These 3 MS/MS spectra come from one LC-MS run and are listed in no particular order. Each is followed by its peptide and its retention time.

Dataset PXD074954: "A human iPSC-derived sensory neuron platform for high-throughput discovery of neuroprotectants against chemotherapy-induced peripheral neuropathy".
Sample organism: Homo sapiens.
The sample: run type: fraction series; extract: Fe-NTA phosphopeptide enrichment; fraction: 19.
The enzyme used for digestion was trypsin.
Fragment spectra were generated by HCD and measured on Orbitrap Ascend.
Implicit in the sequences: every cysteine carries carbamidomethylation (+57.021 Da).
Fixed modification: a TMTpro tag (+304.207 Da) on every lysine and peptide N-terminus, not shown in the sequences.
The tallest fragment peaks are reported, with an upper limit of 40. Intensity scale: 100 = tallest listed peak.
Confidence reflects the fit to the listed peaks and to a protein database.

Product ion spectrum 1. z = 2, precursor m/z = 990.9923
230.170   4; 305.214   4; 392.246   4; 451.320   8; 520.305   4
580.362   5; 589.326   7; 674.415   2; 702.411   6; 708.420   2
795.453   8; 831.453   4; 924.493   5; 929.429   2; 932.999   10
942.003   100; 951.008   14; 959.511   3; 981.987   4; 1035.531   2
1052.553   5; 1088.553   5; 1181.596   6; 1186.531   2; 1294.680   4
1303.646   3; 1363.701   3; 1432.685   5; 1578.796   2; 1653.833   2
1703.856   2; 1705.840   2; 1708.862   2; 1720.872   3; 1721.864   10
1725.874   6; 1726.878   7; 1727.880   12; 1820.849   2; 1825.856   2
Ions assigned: 451.320 (y1), 580.362 (y2), 708.420 (y3), 795.453 (y4), 924.493 (y5), 1052.553 (y6), 1181.596 (y7), 1294.680 (y8), 392.246 (b1), 520.305 (b2), 929.429 (b5), 1186.531 (b7), 1035.531 (y6-NH3), 1363.701 (y9-H3PO4), 589.326 (b3-H3PO4), 702.411 (b4-H3PO4), 831.453 (b5-H3PO4), 959.511 (b6-H3PO4), 1088.553 (b7-H3PO4), 1303.646 (b9-H3PO4), 1432.685 (b10-H3PO4), 942.003 (p-H3PO4++), 981.987 (p-H2O++), 305.214 (intact tag)
Proposed peptide: SQS(ph)IEQESQEK - almost certain
RT (min): 33.7

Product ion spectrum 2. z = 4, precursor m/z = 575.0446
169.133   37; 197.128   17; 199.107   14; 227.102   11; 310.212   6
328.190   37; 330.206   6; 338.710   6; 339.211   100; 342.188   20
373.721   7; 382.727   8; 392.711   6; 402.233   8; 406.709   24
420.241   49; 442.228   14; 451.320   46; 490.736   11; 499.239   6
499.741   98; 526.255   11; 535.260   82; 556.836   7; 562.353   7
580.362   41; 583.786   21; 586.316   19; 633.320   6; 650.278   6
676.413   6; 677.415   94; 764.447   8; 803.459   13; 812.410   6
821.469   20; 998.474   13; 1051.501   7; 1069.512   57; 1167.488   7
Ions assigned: 451.320 (y1), 580.362 (y2), 677.415 (y3), 339.211 (y3++), 764.447 (y4), 382.727 (y4++), 821.469 (y5), 420.241 (b1), 1167.488 (b8), 562.353 (y2-H2O), 330.206 (y3-H2O++), 373.721 (y4-H2O++), 803.459 (y5-H2O), 402.233 (y5-H2O++), 556.836 (y8-H2O++), 586.316 (b3-H3PO4), 812.410 (b5-H3PO4), 998.474 (b7-H3PO4), 1069.512 (b8-H3PO4), 169.133 (PV-CO internal), 197.128 (PV internal), 199.107 (PE-CO internal), 227.102 (PE internal), 310.212 (PVL internal)
Proposed peptide: DPS(ph)PEADAPVLGSPEK - almost certain
RT (min): 47.0

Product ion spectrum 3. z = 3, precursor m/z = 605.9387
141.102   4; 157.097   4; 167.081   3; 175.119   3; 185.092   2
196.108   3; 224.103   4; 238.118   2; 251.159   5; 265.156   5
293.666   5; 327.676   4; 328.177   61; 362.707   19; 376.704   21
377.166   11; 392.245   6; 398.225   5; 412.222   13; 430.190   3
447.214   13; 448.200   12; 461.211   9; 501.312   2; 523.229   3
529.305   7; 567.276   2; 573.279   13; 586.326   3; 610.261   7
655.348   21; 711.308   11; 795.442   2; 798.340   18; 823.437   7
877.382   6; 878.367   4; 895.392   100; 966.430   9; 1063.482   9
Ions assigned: 175.119 (y1), 523.229 (y4), 610.261 (y5), 711.308 (y6), 798.340 (y7), 895.392 (y8), 448.200 (y8++), 966.430 (y9), 1063.482 (y10), 392.245 (b1), 529.305 (b2), 265.156 (b2++), 586.326 (b3), 293.666 (b3++), 377.166 (b4++), 461.211 (b6++), 877.382 (y8-H2O), 878.367 (y8-NH3), 655.348 (b4-H3PO4), 328.177 (b4-H3PO4++), 376.704 (b5-H3PO4++), 823.437 (b6-H3PO4), 412.222 (b6-H3PO4++), 501.312 (a2), 573.279 (p-H3PO4+++), 157.097 (PS-CO internal), 167.081 (PS-H2O internal), 185.092 (PS internal)
Proposed peptide: SHGS(ph)PAPSTSSTCR - almost certain
RT (min): 19.6